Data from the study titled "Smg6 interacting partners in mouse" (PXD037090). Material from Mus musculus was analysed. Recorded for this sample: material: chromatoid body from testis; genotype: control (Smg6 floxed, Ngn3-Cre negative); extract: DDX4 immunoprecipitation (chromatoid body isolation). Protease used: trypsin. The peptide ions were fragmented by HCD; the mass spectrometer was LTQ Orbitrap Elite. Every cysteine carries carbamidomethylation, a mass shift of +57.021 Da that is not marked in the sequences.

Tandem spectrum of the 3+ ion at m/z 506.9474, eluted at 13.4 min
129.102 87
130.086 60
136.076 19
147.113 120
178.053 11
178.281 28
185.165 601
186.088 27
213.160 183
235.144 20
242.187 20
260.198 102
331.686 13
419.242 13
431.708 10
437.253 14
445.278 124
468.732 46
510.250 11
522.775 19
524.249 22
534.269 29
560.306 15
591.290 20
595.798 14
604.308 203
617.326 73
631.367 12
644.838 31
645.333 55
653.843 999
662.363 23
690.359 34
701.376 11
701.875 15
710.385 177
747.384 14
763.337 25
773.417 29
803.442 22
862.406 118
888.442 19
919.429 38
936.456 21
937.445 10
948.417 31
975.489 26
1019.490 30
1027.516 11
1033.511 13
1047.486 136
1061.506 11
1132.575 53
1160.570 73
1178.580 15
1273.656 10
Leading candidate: VIVYRDGVGDGQLK, probability 99%
Modifications: none | Molecular formula: C67H111N19O21 | Monoisotopic mass: 1517.8202 Da | Mass error: +0.1 ppm | Bonds covered: 12 of 13 | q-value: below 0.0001 | Precursor neutral mass: 1517.820 Da | Order taken from the database: G11-Q12
Peaks accounted for: 129.102 (y1-H2O), 130.086 (y1-NH3), 136.076 (immonium Y), 147.113 (y1), 185.165 (a2), 186.088 (int GQ), 213.160 (b2), 242.187 (y2-H2O), 260.198 (y2), 419.242 (int VYR), 445.278 (y4), 522.775 (y10++), 534.269 (int VYRD), 560.306 (y5), 595.798 (y11-NH3++), 604.308 (y11++), 617.326 (y6), 644.838 (y12-H2O++), 645.333 (y12-NH3++), 653.843 (y12++), 701.376 (y13-H2O++), 701.875 (y13-NH3++), 710.385 (y13++), 773.417 (y8), 803.442 (b7), 888.442 (y9), 1027.516 (y10-NH3)